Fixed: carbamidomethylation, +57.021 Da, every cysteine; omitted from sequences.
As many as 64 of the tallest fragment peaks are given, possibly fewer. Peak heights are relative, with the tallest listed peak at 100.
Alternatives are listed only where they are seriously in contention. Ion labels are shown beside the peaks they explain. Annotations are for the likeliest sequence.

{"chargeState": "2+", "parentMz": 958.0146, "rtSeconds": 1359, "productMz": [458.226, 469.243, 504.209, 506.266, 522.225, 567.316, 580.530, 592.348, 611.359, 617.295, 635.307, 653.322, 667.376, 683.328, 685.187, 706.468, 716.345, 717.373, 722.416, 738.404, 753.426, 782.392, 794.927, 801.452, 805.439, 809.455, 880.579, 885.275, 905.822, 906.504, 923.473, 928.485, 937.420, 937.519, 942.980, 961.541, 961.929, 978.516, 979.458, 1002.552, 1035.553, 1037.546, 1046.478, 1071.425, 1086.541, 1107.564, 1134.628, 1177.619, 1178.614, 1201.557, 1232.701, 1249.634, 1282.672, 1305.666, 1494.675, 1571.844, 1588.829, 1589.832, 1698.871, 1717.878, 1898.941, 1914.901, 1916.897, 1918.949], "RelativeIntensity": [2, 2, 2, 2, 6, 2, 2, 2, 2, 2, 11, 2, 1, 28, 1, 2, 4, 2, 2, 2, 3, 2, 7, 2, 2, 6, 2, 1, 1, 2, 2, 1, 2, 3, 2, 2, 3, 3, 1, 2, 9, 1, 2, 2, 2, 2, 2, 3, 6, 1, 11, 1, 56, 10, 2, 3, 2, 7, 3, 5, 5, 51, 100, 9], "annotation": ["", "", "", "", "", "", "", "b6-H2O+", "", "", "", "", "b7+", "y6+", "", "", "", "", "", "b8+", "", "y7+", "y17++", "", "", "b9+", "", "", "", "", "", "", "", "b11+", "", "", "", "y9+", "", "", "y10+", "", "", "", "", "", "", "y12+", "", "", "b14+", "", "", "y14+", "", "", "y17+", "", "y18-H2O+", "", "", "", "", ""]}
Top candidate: VVQPSVGAAAGPVVPPCPGR
Conf.: probable
Alternatives: none found
Matched intensity: 22%
Bonds covered: 9 of 19
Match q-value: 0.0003
Termini: one end was not made by the enzyme
Order not shown by the fragments: V1-Q3, P4-V6, P12-V13, P15-R20

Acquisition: In terms of species, the sample is from Homo sapiens. Digestion was done with trypsin. The instrument in this experiment was maXis.